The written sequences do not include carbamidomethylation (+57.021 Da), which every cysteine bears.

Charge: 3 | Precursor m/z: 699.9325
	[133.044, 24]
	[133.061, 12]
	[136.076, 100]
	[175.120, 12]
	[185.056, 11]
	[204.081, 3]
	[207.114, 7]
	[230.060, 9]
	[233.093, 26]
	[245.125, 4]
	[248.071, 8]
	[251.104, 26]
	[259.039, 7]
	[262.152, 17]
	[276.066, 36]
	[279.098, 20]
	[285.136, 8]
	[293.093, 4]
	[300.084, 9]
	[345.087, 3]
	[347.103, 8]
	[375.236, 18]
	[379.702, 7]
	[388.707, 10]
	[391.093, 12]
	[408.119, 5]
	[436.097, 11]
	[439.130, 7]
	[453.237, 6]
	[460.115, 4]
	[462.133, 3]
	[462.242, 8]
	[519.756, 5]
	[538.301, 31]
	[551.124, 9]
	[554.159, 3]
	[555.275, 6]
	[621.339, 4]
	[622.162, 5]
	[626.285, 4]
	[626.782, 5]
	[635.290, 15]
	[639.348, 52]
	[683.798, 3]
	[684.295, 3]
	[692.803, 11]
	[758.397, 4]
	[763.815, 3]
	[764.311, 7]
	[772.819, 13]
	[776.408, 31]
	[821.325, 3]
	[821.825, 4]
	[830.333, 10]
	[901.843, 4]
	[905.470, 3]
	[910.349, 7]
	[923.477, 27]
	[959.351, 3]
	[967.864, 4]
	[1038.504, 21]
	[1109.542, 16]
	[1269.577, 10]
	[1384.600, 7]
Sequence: YDCDCDCADFHTYLSR (99%)
PTMs: only the fixed ones
Monoisotopic mass: 2096.7663 Da
Bonds covered: 15 of 15
Protein: Gamma-crystallin S (CRYGS, P22914)
Protein's organism: Homo sapiens
Measured neutral mass: 2096.776 Da
Assignments:
175.120 → y1+
262.152 → y2+
375.236 → y3+
538.301 → y4+
639.348 → y5+
776.408 → y6+
388.707 → y6++
923.477 → y7+
462.242 → y7++
1038.504 → y8+
519.756 → y8++
1109.542 → y9+
555.275 → y9++
1269.577 → y10+
635.290 → y10++
1384.600 → y11+
692.803 → y11++
772.819 → y12++
830.333 → y13++
910.349 → y14++
967.864 → y15++
279.098 → b2+
439.130 → b3+
554.159 → b4+
245.125 → y2-NH3+
621.339 → y5-H2O+
758.397 → y6-H2O+
379.702 → y6-H2O++
905.470 → y7-H2O+
453.237 → y7-H2O++
626.285 → y10-H2O++
626.782 → y10-NH3++
683.798 → y11-H2O++
684.295 → y11-NH3++
763.815 → y12-H2O++
764.311 → y12-NH3++
821.325 → y13-H2O++
821.825 → y13-NH3++
901.843 → y14-NH3++
959.351 → y15-NH3++
251.104 → a2+
248.071 → int. DC-CO
276.066 → int. DC
285.136 → int. FH
347.103 → int. DCA
391.093 → int. DCD
436.097 → int. CDC
462.133 → int. DCAD
551.124 → int. DCDC
133.044 → immonium C(cam)
136.076 → immonium Y

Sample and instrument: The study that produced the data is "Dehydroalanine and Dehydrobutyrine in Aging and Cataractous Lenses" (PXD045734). Sampled organism(s): Homo sapiens. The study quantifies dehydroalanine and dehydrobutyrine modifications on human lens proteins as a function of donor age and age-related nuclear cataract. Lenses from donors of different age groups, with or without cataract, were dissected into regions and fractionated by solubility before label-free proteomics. Conditions of this sample: material: lens fiber cells; extract: urea-insoluble fraction; lens region: inner nucleus. Proteolytic enzyme: trypsin. Spectra from Q Exactive, fragmentation method HCD.